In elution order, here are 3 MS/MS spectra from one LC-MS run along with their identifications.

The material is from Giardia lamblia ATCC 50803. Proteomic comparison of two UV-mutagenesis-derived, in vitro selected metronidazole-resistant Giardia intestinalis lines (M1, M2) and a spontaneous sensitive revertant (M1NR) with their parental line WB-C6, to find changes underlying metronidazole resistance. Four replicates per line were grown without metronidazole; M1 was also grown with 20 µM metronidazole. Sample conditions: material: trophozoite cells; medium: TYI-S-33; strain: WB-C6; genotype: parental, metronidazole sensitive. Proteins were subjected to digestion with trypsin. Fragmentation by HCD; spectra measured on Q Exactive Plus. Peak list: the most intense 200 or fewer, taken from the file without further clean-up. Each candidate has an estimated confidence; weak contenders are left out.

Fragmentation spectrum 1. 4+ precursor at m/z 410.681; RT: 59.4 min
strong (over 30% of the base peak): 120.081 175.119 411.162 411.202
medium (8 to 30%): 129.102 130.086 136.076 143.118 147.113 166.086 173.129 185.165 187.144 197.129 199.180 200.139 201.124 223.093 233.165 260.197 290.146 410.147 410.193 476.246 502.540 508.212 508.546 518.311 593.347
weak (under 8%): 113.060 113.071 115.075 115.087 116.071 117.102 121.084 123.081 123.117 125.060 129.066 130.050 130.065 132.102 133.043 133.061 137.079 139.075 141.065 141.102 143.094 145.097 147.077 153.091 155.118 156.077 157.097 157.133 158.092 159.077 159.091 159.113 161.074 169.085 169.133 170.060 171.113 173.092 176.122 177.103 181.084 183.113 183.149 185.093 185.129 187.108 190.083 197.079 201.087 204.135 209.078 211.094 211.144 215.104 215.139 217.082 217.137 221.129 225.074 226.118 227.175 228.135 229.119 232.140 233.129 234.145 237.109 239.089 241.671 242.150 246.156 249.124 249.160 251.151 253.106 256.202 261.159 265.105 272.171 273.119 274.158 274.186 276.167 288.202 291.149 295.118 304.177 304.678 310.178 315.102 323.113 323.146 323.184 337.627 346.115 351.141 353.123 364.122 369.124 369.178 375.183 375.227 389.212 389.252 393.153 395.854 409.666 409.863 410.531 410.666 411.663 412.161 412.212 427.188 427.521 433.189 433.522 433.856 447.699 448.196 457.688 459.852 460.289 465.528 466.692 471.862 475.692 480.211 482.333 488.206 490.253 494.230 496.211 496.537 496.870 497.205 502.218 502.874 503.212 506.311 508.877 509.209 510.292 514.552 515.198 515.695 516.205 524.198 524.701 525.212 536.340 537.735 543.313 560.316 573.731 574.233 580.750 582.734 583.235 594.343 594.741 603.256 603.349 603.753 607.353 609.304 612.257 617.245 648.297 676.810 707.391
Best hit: VQDHLDVFGDSVDR plus a calcium ion in place of two protons (+37.947 Da), site not determined (high, 90%)
Protein match: Axoneme-associated protein GASP-180 (GL50803_0016745, A8BBT5); Organism: Giardia intestinalis
Interpreted peaks: F immonium (120.081); y1 (175.119); y2 (290.146); y4 (476.246); a2 (200.139); y11^3 (433.189); b10^2 (582.734); F immonium iso1 (121.084); b2 (228.135); b11-H2O^2 (617.245); y1-NH3 (158.092); y9^2 (524.198); y11^3 iso1 (433.522); y3 (389.212); y2-NH3 (273.119); y9-NH3^2 (515.695); b10^2 iso1 (583.235); b10-H2O^2 (573.731); b9^2 (525.212); y9^2 iso1 (524.701); y1 iso1 (176.122); b10-H2O^2 iso1 (574.233); b8-NH3^2 (488.206); y2 iso1 (291.149); y6 (648.297); y10^2 (580.750); y11^3 iso2 (433.856); y9-H2O^2 (515.198); b4 (480.211)

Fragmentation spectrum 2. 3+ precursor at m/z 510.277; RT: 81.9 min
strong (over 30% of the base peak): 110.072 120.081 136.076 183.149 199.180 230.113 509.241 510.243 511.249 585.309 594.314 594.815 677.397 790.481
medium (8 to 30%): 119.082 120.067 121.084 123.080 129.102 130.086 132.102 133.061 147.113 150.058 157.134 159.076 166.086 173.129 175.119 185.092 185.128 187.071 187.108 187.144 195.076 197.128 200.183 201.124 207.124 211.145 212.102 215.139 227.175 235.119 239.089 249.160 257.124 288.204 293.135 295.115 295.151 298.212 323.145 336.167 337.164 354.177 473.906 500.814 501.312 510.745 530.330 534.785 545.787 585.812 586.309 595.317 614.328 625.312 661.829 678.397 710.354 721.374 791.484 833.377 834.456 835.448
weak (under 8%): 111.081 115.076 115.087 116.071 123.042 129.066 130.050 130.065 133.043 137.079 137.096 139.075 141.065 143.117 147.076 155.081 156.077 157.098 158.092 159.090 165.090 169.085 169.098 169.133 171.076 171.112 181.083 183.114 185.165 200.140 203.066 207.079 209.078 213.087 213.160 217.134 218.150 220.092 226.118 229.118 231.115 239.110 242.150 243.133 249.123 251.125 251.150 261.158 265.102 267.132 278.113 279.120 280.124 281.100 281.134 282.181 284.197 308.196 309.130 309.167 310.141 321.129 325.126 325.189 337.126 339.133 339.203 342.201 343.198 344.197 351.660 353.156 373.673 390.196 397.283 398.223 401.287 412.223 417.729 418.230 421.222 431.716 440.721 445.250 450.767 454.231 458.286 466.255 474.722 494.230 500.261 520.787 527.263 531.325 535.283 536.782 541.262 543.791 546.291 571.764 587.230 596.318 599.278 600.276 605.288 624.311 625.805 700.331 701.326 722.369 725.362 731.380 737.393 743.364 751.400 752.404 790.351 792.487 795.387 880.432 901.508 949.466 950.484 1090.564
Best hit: LLDPPLHEFLPHT (very high, 99%)
Monoisotopic mass: 1527.8086 Da; Cleavages seen: 9 of 12; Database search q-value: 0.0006; Termini: one end was not made by the enzyme
Interpreted peaks: F immonium (120.081); a2 (199.180); y10^2 (594.314); y10^2 iso1 (594.815); H immonium (110.072); y10-H2O^2 (585.309); b2 (227.175); y10-H2O^2 iso1 (585.812); y3 (354.177); y1 (120.067); y3-H2O (336.167); y2 (257.124); y9^2 (545.787); y5 (614.328); y10^2 iso2 (595.317); a2 iso1 (200.183); F immonium iso1 (121.084); y10-H2O^2 iso2 (586.309); internal-PLHEFL (737.393); y9^2 iso1 (546.291); b3 (342.201); y9-H2O^2 (536.782); y2^2 (129.066); y9 (1090.564); internal-DPP (310.141); y7 (880.432); y7-H2O^2 (431.716); internal-LHEF (527.263); y6 (743.364); y6-H2O (725.362); y7^2 (440.721); internal-PPL (308.196); internal-PLHEF (624.311)

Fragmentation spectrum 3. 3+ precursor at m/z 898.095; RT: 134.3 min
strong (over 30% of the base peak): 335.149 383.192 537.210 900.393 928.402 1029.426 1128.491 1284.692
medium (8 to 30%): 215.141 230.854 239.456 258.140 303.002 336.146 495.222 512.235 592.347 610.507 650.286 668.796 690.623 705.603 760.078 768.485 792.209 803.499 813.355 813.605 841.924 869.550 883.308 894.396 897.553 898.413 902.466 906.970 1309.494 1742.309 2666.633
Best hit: ELALYNSIPGLDEFVESYISDC(+57.02)R picked at isotope +2 (high, 90%)
Monoisotopic mass: 2689.2581 Da; Cleavages seen: 7 of 22; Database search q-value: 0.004; Protein match: Uncharacterized protein (GL50803_004266, A8BUI2); Organism: Giardia intestinalis
Interpreted peaks: y8 (1029.426); y2 (335.149); y7 (900.393); y4 (537.210); y9 (1128.491); internal-PGLD (383.192); internal-PGLDE (512.235); y6 (813.355); y5 (650.286); a2 (215.141)